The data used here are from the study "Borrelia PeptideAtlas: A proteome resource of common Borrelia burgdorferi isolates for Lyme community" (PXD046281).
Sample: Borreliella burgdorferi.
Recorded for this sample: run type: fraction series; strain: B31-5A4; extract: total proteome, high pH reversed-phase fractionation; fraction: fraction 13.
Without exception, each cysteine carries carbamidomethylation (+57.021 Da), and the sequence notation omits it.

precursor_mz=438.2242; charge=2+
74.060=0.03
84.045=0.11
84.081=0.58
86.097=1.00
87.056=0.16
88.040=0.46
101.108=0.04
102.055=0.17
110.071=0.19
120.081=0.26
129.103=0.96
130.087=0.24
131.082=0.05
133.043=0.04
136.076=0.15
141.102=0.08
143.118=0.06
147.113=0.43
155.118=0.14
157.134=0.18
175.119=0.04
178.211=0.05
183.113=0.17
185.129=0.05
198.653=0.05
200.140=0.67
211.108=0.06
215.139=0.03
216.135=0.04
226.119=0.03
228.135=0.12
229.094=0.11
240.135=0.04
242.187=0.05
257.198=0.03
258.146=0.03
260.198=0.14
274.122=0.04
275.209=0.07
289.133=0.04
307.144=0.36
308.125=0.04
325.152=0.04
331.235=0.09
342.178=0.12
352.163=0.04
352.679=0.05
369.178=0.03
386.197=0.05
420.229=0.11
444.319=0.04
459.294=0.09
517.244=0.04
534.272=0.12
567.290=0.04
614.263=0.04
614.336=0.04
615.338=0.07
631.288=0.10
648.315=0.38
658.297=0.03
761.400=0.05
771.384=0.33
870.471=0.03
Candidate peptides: {"NLNNLCK": "99%"}
Calculated mass: 874.4331 Da
Precursor mass error: +0.9 ppm
Explained intensity: 61%
Observed mass: 874.434 Da
Identified fragments:
* 147.113 = y1
* 307.144 = y2
* 420.229 = y3
* 534.272 = y4
* 648.315 = y5
* 761.400 = y6
* 228.135 = b2
* 342.178 = b3
* 129.103 = y1-H2O
* 130.087 = y1-NH3
* 289.133 = y2-H2O
* 517.244 = y4-NH3
* 631.288 = y5-NH3
* 211.108 = b2-NH3
* 325.152 = b3-NH3
* 87.056 = a1
* 200.140 = a2
* 229.094 = int(NN)
* 274.122 = int(LC)
* 84.081 = immonium K-NH3
* 86.097 = immonium L/I
* 101.108 = immonium K
* 133.043 = immonium C(cam)